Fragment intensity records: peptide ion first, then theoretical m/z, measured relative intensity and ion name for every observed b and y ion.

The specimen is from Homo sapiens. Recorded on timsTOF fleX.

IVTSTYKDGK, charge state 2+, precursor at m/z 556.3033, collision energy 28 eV
314.207	35	b3
447.256	40	y4
610.320	39	y5
711.367	36	y6
798.399	56	y7
899.447	100	y8
908.472	55	b8
965.494	17	b9
998.515	36	y9

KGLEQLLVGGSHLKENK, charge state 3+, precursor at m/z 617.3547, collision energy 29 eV
428.238	7	y7^2
428.250	53	b4
485.259	41	y9^2
518.293	42	y4
534.793	54	y10^2
556.309	31	b5
631.377	56	y5
647.878	63	y12^2
669.393	34	b6
730.933	41	b14^2
768.436	8	y6
776.428	41	y14^2
782.477	39	b7
795.454	77	b15^2
832.970	75	y15^2
852.476	57	b16^2
861.481	100	y16^2
881.545	42	b8
912.490	40	y8
969.511	37	y9
995.588	42	b10
1068.580	34	y10
1082.620	27	b11

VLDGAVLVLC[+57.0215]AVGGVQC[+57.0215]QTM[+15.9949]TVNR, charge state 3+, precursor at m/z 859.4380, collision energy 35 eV
289.162	100	y2
456.245	50	b5
489.278	53	y4
513.229	77	y8^2
555.314	45	b6
636.313	9	y5
655.303	56	y11^2
668.398	57	b7
683.814	82	y12^2
733.348	77	y13^2
737.361	46	y6
767.466	24	b8
768.867	65	y14^2
865.420	23	y7
880.550	83	b9
905.424	75	y16^2
1011.500	46	y18^2
1025.450	46	y8
1040.581	19	b10
1096.553	66	y20^2
1111.618	39	b11
1125.064	50	y21^2
1153.509	59	y9
1324.729	22	b14

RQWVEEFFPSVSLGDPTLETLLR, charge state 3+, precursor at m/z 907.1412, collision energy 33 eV
288.203	75	y2
471.785	40	y8^2
488.238	62	b7^2
502.335	51	y4
561.772	59	b8^2
570.315	79	b4
631.377	24	y5
653.814	63	b10^2
657.867	63	y12^2
699.357	36	b5
703.349	41	b11^2
707.401	25	y13^2
744.461	22	y6
746.865	23	b12^2
799.443	100	y15^2
803.407	30	b13^2
828.400	65	b6
831.917	50	b14^2
845.509	52	y7
872.978	49	y16^2
889.431	47	b15^2
942.562	49	y8
975.468	32	b7
1045.023	53	b18^2
1057.589	21	y9
1114.610	82	y10
1122.537	28	b8
1306.621	21	b10
1314.726	8	y12

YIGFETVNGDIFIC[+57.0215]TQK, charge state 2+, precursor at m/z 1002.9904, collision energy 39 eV
376.219	84	y3
536.250	100	y4
610.287	51	b5
649.334	72	y5
796.402	65	y6
810.403	71	b7
909.486	62	y7
1024.513	13	y8
1081.535	28	y9
1096.495	39	b10
1195.578	11	y10
1209.579	46	b11
1356.647	48	b12

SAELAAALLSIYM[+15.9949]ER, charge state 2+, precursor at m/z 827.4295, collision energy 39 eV
288.119	39	b3
472.240	61	b5
543.277	100	b6
614.260	19	y4
614.314	48	b7
727.344	28	y5
727.398	38	b8
814.376	73	y6
927.460	41	y7
1040.544	51	y8
1111.582	48	y9
1182.619	8	y10
1253.656	41	y11

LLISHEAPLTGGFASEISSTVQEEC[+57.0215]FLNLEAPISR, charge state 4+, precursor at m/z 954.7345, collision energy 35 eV
472.288	95	y4
543.325	36	y5
668.867	50	b13^2
672.367	73	y6
693.393	51	b6
764.430	34	b7
785.452	47	y7
812.422	100	b16^2
861.483	44	b8
868.965	54	b17^2
899.495	27	y8
953.472	52	y16^2
974.567	25	b9
1012.579	24	y9
1040.504	65	y18^2
1159.647	46	y10
1184.605	31	b23^2
1205.084	50	y21^2
1336.726	44	b13
1342.647	72	y24^2
1459.218	21	b27^2

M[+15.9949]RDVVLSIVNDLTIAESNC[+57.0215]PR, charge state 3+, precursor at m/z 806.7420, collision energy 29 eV
432.202	61	y3
465.758	54	b8^2
515.292	67	b9^2
518.239	48	b4
524.248	96	y9^2
546.245	40	y4
617.308	17	b5
629.827	67	b11^2
633.277	79	y5
686.369	58	b12^2
730.392	35	b6
736.893	70	b13^2
762.320	100	y6
793.435	30	b14^2
801.401	79	y14^2
817.424	18	b7
828.953	60	b15^2
833.357	88	y7
893.474	91	b16^2
930.508	74	b8
936.990	90	b17^2
946.441	70	y8
994.012	53	b18^2
1029.576	42	b9
1047.489	34	y9
1074.027	50	b19^2
1160.573	65	y10
1258.646	30	b11
1275.600	15	y11
1389.643	25	y12
1472.778	10	b13
1585.862	38	b14

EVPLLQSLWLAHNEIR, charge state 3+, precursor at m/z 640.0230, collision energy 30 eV
519.778	64	y8^2
531.289	82	y4
576.320	86	y9^2
668.347	55	y5
739.385	40	y6
740.407	66	y12^2
845.475	100	y14^2
1038.548	24	y8
1366.723	34	y11

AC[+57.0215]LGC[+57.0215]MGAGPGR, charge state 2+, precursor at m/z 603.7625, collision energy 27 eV
345.159	44	b3
402.181	78	b4
514.273	47	y6
562.211	54	b5
645.314	8	y7
693.252	20	b6
821.310	36	b8
862.366	41	y9
975.450	100	y10

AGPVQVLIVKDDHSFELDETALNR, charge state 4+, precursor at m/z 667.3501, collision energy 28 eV
325.187	39	b4
402.246	87	y3
574.331	57	y5
703.373	84	y6
803.933	84	b15^2
818.400	84	y7
831.374	57	y14^2
868.454	100	b16^2
924.996	77	b17^2
931.484	11	y8
1047.031	59	b19^2
1060.527	14	y9
1107.574	99	y19^2

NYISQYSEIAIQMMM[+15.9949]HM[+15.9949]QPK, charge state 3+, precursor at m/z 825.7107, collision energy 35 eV
278.114	33	b2
391.198	31	b3
803.354	73	y6
853.890	87	y14^2
999.451	59	y16^2
1042.967	100	y17^2
1098.510	13	b9
1099.509	56	y18^2

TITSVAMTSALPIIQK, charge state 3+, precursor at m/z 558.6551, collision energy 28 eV
275.171	54	y2
299.700	76	y5^2
388.255	42	y3
403.219	61	b4
435.276	35	y8^2
501.340	55	y4
502.287	65	b5
573.324	41	b6
598.392	100	y5
704.365	19	b7
711.476	59	y6
730.413	46	y14^2
782.513	95	y7
805.412	65	b8
869.545	44	y8
892.444	61	b9
970.593	79	y9
1101.634	42	y10
1172.671	9	y11

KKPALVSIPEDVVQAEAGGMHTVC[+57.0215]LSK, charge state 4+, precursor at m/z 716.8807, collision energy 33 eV
467.808	53	b9^2
507.260	53	y4
532.329	58	b10^2
538.371	20	b5
580.781	56	y11^2
606.328	70	y5
637.440	37	b6
639.377	41	b12^2
645.302	50	y12^2
680.821	55	y13^2
688.911	30	b13^2
707.376	55	y6
724.472	41	b7
744.850	55	y14^2
794.385	97	y15^2
837.556	72	b8
843.919	38	y16^2
844.435	30	y7
901.432	58	y17^2
945.520	35	b19^2
965.953	57	y18^2
975.475	26	y8
1014.480	100	y19^2
1032.496	16	y9
1063.651	53	b10
1089.518	31	y10
1289.598	42	y12
1360.635	51	y13